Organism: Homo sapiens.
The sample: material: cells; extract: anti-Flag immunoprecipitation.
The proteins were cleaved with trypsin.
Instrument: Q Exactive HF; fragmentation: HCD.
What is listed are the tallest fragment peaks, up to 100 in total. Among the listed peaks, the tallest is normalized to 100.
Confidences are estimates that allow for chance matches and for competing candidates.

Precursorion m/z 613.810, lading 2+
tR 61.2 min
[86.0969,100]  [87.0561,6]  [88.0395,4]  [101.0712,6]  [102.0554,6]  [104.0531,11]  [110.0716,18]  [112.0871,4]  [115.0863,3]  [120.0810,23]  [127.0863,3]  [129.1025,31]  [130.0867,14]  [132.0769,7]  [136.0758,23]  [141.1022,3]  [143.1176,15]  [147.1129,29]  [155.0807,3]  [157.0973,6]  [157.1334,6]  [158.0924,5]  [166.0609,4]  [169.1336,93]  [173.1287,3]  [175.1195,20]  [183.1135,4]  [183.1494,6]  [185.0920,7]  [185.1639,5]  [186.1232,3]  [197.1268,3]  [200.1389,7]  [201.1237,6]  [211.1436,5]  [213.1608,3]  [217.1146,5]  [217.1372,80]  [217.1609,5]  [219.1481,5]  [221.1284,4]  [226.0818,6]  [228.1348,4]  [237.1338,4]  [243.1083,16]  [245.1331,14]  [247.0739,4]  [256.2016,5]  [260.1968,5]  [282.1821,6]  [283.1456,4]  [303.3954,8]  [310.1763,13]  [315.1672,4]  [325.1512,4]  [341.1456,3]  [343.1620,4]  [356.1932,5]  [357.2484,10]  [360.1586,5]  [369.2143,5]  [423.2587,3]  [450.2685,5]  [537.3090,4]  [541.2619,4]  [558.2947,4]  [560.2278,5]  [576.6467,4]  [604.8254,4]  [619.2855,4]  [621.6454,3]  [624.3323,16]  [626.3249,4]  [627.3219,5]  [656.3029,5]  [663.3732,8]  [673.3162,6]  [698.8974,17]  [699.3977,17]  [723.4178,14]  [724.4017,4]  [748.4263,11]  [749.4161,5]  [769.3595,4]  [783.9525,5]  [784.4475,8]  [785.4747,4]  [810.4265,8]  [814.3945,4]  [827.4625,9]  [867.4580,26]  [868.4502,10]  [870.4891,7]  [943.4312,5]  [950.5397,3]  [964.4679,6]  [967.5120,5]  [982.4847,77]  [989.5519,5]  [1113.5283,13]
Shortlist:
  LMDGSVSNIYK (confidence 99%)
PTMs: none
Formula: C53H87N13O18S
Backbone bonds with an ion: 10 of 10
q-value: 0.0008
Source protein: Cytoplasmic FMR1-interacting protein 1 (CYFIP1, Q7L576)
Species: Homo sapiens
Identified fragments:
- 86.0969: immonium L/I
- 87.0561: immonium N
- 88.0395: immonium D
- 104.0531: immonium M
- 129.1025: y1-18
- 130.0867: y1-17
- 136.0758: immonium Y
- 147.1129: y1
- 200.1389: internal NI-28
- 217.1372: a2
- 228.1348: internal NI
- 245.1331: b2
- 247.0739: internal MD
- 310.1763: y2
- 315.1672: internal SNI
- 360.1586: b3
- 423.2587: y3
- 537.3090: y4
- 624.3323: y5
- 723.4178: y6
- 810.4265: y7
- 867.4580: y8
- 964.4679: y9-18
- 982.4847: y9
- 1113.5283: y10